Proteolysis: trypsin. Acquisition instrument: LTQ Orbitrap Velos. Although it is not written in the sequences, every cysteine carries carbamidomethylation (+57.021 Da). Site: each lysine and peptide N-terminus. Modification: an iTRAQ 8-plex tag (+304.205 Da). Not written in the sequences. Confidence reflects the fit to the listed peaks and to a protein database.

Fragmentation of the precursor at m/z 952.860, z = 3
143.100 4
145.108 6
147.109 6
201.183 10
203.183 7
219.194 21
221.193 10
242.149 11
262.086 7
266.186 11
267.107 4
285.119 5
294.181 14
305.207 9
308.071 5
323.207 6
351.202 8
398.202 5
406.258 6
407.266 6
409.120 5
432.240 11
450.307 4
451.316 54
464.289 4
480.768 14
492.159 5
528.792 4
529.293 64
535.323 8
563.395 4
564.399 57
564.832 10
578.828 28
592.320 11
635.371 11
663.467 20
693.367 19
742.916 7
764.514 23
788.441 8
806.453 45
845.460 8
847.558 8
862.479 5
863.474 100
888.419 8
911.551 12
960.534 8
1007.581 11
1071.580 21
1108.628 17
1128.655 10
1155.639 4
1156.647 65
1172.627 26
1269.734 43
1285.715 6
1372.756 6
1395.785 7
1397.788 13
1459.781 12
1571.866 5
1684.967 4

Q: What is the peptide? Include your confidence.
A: TGETLGPPVIQSSLTCM(+15.99)TVLK [99%]

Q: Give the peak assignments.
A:
  863.474 b6
  1156.647 b9
  564.399 y2
  451.316 y1
  806.453 b5
  1269.734 b10
  1172.627 y7
  764.514 y4
  1071.580 y6
  663.467 y3
  693.367 b4
  1108.628 y7-CH4SO
  294.181 internal-PPV
  1397.788 b11
  1459.781 y10
  911.551 y5
  592.320 b3
  1007.581 y6-CH4SO
  242.149 internal-IQ
  1128.655 a9
  960.534 b7
  788.441 b5-H2O
  535.323 internal-PPVIQ
  845.460 b6-H2O
  847.558 y5-CH4SO
  351.202 internal-GPPV
  1395.785 y10-CH4SO
  262.086 internal-TC
  407.266 internal-PPVI
  406.258 b1
  1285.715 y8
  1372.756 y9
  1571.866 b13
  308.071 internal-CM(+15.99)
  409.120 internal-TCM(+15.99)

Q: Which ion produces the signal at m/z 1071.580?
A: mz=1071.580; ion=y6; description=the last 6 residues (CMTVLK), charge 1+

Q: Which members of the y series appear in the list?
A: y1, y2, y3, y4, y5, y6, y7, y8, y9 and y10.